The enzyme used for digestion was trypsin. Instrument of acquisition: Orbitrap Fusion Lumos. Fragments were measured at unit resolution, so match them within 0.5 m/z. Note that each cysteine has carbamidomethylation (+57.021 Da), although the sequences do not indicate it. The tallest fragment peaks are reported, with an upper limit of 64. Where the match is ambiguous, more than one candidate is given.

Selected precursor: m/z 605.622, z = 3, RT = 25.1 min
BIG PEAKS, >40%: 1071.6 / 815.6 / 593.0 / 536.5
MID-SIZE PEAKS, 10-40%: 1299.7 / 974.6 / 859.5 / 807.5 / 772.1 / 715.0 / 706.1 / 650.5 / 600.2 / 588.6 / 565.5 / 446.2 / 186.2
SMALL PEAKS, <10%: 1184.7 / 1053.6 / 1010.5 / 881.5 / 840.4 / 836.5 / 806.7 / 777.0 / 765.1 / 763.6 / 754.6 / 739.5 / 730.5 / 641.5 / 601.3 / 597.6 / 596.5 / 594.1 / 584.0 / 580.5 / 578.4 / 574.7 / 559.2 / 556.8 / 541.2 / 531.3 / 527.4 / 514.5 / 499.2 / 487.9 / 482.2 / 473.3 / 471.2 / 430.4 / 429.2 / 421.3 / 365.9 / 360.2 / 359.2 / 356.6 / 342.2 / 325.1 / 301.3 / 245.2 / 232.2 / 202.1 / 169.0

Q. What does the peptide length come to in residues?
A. Residues: 16.

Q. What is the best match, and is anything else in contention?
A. GQSNEDLPDEEKLQGR
Chance of being right: 0.99

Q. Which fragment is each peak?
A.
186.2 → b2
232.2 → y2
245.2 → a3
301.3 → y5++
342.2 → y3-H2O
359.2 → a4
360.2 → y3
365.9 → y6++
473.3 → y4
487.9 → y8++
499.2 → b5-NH3
527.4 → y9-H2O++
536.5 → y9++
584.0 → y10-H2O++
593.0 → y10++
650.5 → y11++
706.1 → y12-H2O++
715.0 → y12++
730.5 → y6
772.1 → y13++
815.6 → y14++
859.5 → y7
974.6 → y8
1053.6 → y9-H2O
1071.6 → y9
1184.7 → y10
1299.7 → y11

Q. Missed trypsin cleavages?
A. Missed cleavage count: 1; located after K12.